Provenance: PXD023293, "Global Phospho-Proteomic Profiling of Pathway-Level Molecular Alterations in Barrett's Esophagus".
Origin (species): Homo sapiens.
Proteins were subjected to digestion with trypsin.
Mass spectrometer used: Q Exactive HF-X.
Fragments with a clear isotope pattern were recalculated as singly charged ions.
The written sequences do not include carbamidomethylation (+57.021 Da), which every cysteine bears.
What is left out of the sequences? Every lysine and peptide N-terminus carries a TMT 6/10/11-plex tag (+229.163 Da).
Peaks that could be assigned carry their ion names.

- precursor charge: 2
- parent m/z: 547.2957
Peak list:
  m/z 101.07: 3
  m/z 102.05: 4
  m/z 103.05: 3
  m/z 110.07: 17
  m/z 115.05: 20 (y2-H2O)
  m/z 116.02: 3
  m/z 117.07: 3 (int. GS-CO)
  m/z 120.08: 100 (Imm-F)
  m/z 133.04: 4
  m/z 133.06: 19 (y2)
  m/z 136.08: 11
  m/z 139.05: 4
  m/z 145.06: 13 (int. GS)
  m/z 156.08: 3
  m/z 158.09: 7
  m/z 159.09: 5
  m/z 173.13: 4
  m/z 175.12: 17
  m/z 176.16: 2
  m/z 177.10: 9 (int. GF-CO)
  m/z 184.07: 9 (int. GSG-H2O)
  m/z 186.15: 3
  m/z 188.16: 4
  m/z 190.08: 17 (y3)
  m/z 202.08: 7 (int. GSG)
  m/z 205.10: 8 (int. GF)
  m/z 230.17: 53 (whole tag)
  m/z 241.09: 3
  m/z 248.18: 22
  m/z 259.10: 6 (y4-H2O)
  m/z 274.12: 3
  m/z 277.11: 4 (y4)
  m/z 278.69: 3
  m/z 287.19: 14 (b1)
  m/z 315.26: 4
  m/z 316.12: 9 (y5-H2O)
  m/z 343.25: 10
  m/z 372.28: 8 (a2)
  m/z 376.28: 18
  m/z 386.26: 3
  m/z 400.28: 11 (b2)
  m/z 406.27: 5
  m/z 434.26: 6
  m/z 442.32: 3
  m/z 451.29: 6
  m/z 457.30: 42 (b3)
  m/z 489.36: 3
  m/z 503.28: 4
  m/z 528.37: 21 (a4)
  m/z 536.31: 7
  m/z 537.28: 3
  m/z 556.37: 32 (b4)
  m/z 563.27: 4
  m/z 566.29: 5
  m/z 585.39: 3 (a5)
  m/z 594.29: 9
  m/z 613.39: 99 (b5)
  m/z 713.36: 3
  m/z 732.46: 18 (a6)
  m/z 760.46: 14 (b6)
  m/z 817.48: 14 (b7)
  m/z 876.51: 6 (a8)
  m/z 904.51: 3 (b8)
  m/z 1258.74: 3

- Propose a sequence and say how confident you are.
  GLGVGFGSGGG
P(correct): 99%

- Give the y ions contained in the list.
  y2, y3 and y4.